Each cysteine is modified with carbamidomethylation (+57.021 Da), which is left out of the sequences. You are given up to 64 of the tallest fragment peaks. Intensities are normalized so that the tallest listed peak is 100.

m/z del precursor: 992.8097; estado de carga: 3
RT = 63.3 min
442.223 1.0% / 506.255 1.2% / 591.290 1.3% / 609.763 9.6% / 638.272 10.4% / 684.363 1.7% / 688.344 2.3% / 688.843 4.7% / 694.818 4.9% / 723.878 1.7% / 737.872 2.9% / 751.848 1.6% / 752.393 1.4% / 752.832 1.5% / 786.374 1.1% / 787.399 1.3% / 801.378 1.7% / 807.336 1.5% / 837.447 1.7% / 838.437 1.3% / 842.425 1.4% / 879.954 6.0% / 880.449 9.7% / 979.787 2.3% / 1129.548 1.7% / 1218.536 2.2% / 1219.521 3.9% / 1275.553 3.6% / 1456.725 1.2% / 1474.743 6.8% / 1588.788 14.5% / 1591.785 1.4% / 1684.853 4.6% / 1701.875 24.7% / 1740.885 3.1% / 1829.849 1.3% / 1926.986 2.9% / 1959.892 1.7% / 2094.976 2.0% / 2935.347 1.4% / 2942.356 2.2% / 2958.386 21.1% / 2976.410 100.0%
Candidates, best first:
1. AKQQLDAGATYLDVNIGPAENDGEDLMK (prob. 0.90)
PTMs: none; Formula: C126H202N34O47S; Calculated monoisotopic mass: 2975.4182 Da; Explained intensity: 81%; Backbone bonds with an ion: 10 of 27; Neutral mass: 2975.407 Da; Residues whose order the peaks leave open: A1-D6, A7-Y11, L12-D13, P18-A19, E20-N21, D22-E24, D25-K28
Peak annotations: 506.26 = y4, 609.76 = y11^2, 638.27 = y12^2, 684.36 = b6, 688.34 = b13^2, 694.82 = y13^2, 737.87 = b14^2, 751.85 = y14^2, 786.37 = b15-NH3^2, 801.38 = y15^2, 807.34 = y7, 842.43 = b16-H2O^2, 879.95 = b17^2, 880.45 = b17^2 M+1, 1129.55 = b11-H2O, 1218.54 = y11, 1275.55 = y12, 1456.73 = b14-H2O, 1474.74 = b14, 1588.79 = b15, 1684.85 = b16-NH3, 1701.88 = b16, 1740.89 = b17-H2O, 1829.85 = y17, 1926.99 = b19, 2976.41 = precursor

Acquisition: Cleaved with trypsin.